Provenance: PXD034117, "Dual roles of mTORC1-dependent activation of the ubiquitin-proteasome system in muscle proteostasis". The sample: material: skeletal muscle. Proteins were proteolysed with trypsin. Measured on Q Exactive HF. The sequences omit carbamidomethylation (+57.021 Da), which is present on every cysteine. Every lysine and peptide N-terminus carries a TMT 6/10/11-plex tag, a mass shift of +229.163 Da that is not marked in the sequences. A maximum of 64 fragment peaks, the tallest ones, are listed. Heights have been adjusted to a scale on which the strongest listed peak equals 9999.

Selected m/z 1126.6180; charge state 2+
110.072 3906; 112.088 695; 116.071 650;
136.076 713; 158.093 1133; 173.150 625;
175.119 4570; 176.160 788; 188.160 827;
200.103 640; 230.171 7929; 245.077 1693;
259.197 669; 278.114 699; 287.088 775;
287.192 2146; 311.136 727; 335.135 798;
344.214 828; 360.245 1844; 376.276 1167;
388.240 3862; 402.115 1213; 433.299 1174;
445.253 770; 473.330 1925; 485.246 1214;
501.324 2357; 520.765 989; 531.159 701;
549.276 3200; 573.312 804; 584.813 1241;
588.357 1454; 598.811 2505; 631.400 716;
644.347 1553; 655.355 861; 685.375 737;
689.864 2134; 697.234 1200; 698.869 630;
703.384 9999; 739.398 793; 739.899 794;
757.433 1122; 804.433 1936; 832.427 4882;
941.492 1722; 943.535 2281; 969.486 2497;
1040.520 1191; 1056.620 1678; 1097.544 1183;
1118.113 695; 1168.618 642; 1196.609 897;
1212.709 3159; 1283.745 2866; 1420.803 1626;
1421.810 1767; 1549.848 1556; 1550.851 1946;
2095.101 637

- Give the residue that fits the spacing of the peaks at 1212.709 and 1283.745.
  gap=71.036; residue=alanine (A); residue mass=71.037

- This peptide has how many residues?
  It contains 20 residues.

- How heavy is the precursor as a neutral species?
  Using (m/z − 1.00728) × 2, the mass is 2251.221 Da.

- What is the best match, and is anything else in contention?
  1. GTLSDEHAGVISVLAQQAAR 0.99

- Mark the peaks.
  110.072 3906 [imm(H)]; 112.088 695 [imm(R-NH3)]; 116.071 650 [?];
136.076 713 [?]; 158.093 1133 [y_1-NH3]; 173.150 625 [?];
175.119 4570 [y_1]; 176.160 788 [?]; 188.160 827 [?];
200.103 640 [AQ internal]; 230.171 7929 [intact tag]; 245.077 1693 [DE internal];
259.197 669 [a_1]; 278.114 699 [?]; 287.088 775 [?];
287.192 2146 [b_1]; 311.136 727 [?]; 335.135 798 [?];
344.214 828 [?]; 360.245 1844 [a_2]; 376.276 1167 [?];
388.240 3862 [b_2]; 402.115 1213 [?]; 433.299 1174 [?];
445.253 770 [y_4]; 473.330 1925 [a_3]; 485.246 1214 [?];
501.324 2357 [b_3]; 520.765 989 [?]; 531.159 701 [?];
549.276 3200 [?]; 573.312 804 [y_5]; 584.813 1241 [?];
588.357 1454 [b_4]; 598.811 2505 [b_10(2+)]; 631.400 716 [?];
644.347 1553 [y_6]; 655.355 861 [b_11(2+)]; 685.375 737 [b_5-H2O];
689.864 2134 [b_12-H2O(2+)]; 697.234 1200 [?]; 698.869 630 [b_12(2+)];
703.384 9999 [b_5]; 739.398 793 [b_13-H2O(2+)]; 739.899 794 [b_13-H2O(2+) 13C];
757.433 1122 [y_7]; 804.433 1936 [a_6]; 832.427 4882 [b_6];
941.492 1722 [a_7]; 943.535 2281 [y_9]; 969.486 2497 [b_7];
1040.520 1191 [b_8]; 1056.620 1678 [y_10]; 1097.544 1183 [b_9];
1118.113 695 [parent-NH3(2+)]; 1168.618 642 [a_10]; 1196.609 897 [b_10];
1212.709 3159 [y_12]; 1283.745 2866 [y_13]; 1420.803 1626 [y_14];
1421.810 1767 [y_14 13C]; 1549.848 1556 [y_15]; 1550.851 1946 [y_15 13C];
2095.101 637 [?]

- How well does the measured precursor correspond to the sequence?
  Calculation gives m/z 1126.6135, hence an error of +4.0 ppm.

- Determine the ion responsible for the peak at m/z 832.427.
  At m/z 832.427 the ion is b_6, which denotes the first 6 residues (GTLSDE), charge 1+.

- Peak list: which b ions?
  b1, b2, b3, b4, b5, b6, b7, b8, b9, b10, b11 and b12.

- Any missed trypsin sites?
  Missed cleavages: none.